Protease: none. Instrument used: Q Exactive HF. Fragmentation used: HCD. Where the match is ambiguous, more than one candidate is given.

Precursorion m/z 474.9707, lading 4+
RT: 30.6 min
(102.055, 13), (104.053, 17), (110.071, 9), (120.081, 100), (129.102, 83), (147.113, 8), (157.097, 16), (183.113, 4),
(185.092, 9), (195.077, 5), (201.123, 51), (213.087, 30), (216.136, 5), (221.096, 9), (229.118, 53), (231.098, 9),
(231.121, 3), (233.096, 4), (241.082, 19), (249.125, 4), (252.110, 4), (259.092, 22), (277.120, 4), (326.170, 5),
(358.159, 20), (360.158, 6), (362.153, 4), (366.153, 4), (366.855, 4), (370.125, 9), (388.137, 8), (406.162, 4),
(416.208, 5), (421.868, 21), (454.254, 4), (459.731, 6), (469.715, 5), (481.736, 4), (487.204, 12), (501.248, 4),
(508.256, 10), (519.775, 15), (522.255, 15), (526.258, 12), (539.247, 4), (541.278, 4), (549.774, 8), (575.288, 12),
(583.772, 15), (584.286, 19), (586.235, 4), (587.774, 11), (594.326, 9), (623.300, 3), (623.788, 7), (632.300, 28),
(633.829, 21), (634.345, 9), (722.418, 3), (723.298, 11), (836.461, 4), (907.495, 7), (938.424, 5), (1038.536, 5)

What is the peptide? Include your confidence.
1) VEEEFPDLSKHNNHMA, 99%

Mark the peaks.
m/z 102.055: Imm-E
m/z 104.053: Imm-M
m/z 110.071: Imm-H
m/z 120.081: Imm-F
m/z 185.092: internal PD-CO
m/z 201.123: a2+
m/z 213.087: internal PD
m/z 216.136: internal SK
m/z 221.096: y2+
m/z 229.118: b2+
m/z 231.098: internal EE-CO
m/z 241.082: internal EE-H2O
m/z 249.125: internal EF-CO
m/z 252.110: internal HN
m/z 259.092: internal EE
m/z 277.120: internal EF
m/z 326.170: internal PDL
m/z 358.159: b3+
m/z 362.153: y6++
m/z 366.153: internal HNN
m/z 370.125: internal EEE-H2O
m/z 388.137: internal EEE
m/z 406.162: internal EEF
m/z 421.868: y11+++
m/z 469.715: y8++
m/z 487.204: b4+
m/z 526.258: y9++
m/z 583.772: y10++
m/z 586.235: y5+
m/z 623.788: y11-NH3++
m/z 632.300: y11++
m/z 723.298: y6+
m/z 938.424: y8+

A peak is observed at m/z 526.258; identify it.
Ion y9++ is the peak at m/z 526.258: the last 9 residues (LSKHNNHMA), charge 2+.

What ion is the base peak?
m/z 120.081, ion Imm-F, the immonium ion of phenylalanine.

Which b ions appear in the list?
b2, b3 and b4.

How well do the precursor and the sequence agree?
Theory gives m/z 474.9691; the error is then +3.4 ppm.